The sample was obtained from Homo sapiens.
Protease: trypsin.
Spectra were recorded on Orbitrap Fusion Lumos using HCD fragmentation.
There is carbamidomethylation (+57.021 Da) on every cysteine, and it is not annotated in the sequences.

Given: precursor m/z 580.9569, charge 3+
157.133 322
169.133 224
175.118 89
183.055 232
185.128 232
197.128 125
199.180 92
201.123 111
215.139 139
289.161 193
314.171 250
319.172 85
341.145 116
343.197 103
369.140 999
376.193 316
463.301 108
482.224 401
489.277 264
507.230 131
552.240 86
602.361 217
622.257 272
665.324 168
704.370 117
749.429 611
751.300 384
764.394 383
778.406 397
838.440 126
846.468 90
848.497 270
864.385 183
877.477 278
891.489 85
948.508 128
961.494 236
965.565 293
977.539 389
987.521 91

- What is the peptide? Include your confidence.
  #1 GDHELLVLLEDW(+31.99)GGR, probability 0.90

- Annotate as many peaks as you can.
  175.118 y1; 289.161 y3; 507.230 y4; 552.240 b5; 622.257 y5; 665.324 b6; 751.300 y6; 764.394 b7; 864.385 y7; 877.477 b8

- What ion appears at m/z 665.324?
  The peak at m/z 665.324 comes from b6, that is, the first 6 residues (GDHELL), charge 1+.

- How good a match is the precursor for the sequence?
  The m/z should be 580.9566 in theory, so the error is +0.6 ppm.

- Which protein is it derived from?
  Angiopoietin-related protein 6 (ANGPTL6, Q8NI99), residues 341 to 355.

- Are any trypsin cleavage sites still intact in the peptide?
  No missed sites.